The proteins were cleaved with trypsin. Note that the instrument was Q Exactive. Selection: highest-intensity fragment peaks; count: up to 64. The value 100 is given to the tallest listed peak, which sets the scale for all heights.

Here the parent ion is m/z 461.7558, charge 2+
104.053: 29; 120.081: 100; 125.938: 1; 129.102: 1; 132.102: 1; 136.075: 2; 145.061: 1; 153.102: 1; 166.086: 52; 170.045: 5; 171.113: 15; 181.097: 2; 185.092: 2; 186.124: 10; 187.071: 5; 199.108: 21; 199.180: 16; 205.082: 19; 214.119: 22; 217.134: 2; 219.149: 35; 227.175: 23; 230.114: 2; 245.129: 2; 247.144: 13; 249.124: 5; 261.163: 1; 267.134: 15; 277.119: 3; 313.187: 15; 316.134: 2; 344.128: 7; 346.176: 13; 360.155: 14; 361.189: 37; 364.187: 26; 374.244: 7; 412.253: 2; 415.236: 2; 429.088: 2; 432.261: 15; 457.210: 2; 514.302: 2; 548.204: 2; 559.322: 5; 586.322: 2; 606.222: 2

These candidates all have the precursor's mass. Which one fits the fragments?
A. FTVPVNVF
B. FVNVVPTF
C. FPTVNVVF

B, which is FVNVVPTF. b and y ions matched: 2 for A, 6 for B and 3 for C.

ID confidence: high
Marked peaks:
  166.086 y1
  267.134 y2
  364.187 y3
  247.144 b2
  361.189 b3
  559.322 b5
  249.124 y2-H2O
  346.176 y3-H2O
  219.149 a2
  171.113 int PT-CO
  181.097 int PT-H2O
  186.124 int VN-CO
  199.108 int PT
  214.119 int VN
  313.187 int VNV
  412.253 int VNVV
  120.081 F immonium